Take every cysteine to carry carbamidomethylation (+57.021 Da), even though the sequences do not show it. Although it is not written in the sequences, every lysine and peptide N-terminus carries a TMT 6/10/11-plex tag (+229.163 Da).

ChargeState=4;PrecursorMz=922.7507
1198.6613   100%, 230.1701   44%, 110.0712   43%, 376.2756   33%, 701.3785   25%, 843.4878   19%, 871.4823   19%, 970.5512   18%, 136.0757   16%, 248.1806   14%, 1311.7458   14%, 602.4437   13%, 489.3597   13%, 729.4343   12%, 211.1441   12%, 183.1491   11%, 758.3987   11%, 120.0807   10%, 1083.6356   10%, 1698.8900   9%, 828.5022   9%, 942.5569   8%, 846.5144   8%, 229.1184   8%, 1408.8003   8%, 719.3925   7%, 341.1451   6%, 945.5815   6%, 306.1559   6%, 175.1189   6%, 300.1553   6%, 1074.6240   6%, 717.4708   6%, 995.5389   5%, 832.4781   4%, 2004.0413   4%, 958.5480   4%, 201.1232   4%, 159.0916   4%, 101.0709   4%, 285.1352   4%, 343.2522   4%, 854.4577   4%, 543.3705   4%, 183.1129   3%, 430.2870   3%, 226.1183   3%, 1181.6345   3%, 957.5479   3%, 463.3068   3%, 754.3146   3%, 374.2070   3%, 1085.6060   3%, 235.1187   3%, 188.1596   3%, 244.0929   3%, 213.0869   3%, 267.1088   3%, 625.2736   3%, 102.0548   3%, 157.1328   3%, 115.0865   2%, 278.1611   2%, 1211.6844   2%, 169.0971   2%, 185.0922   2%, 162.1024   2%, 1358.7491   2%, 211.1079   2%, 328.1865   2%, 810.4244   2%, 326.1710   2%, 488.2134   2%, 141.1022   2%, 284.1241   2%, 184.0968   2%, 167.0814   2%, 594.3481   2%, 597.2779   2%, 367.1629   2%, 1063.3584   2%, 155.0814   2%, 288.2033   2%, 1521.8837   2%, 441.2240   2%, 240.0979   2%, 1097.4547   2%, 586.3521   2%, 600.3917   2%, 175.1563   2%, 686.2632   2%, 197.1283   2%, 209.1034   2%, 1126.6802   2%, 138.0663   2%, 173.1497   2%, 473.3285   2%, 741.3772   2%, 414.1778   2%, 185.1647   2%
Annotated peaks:
b9	1198.6613
cleaved tag	230.1701
imm(H)	110.0712
y1	376.2756
b4	701.3785
a6	843.4878
b6	871.4823
b7	970.5512
imm(Y)	136.0757
b10	1311.7458
y3	602.4437
y2	489.3597
int LP	211.1441
int LP-CO	183.1491
b5	758.3987
imm(F)	120.0807
b8	1083.6356
y12	1698.8900
y5-H2O	828.5022
a7	942.5569
y5	846.5144
int LD	229.1184
b11	1408.8003
int PQD	341.1451
y6	945.5815
int PAH	306.1559
y7	1074.6240
y4	717.4708
y15	2004.0413
int LD-CO	201.1232
imm(Q)	101.0709
int FH	285.1352
b6-NH3	854.4577
int PQ	226.1183
b9-NH3	1181.6345
int PQDFHE	754.3146
int PLY	374.2070
int HP	235.1187
int QD	244.0929
int HE	267.1088
int PQDFH	625.2736
imm(E)	102.0548
y8	1211.6844
int PA	169.0971
y9	1358.7491
int VLD	328.1865
int DLP	326.1710
int PQDF	488.2134
int PA-CO	141.1022
b12	1521.8837
b3	586.3521
int AH	209.1034
b5-NH3	741.3772
int FHE	414.1778
Candidate: RAEDGIVLDLPLYPAHPQDFHEVEDLIK
Reliability: firm
Could also be: n/a
Mods: only the fixed ones
Calculated mass: 3686.9714 Da
Bond coverage: 21 of 27
Protein match: Phenazine biosynthesis-like domain-containing protein (PBLD, P30039)
Protein positions: 114-141
Species: Homo sapiens
Precursor neutral mass: 3686.974 Da

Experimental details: Sample species: Homo sapiens. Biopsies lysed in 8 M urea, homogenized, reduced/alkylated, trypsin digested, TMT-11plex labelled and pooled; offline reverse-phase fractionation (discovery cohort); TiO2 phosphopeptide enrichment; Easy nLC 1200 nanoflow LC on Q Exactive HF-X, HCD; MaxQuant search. Sample conditions: material: esophageal biopsy; multiplexed: Barrett's esophagus, paired adjacent normal and non-Barrett's control biopsies. Cleaved with trypsin. The mass spectrometer used for acquisition was Q Exactive HF-X. Note that fragments of known charge are reported as if singly charged.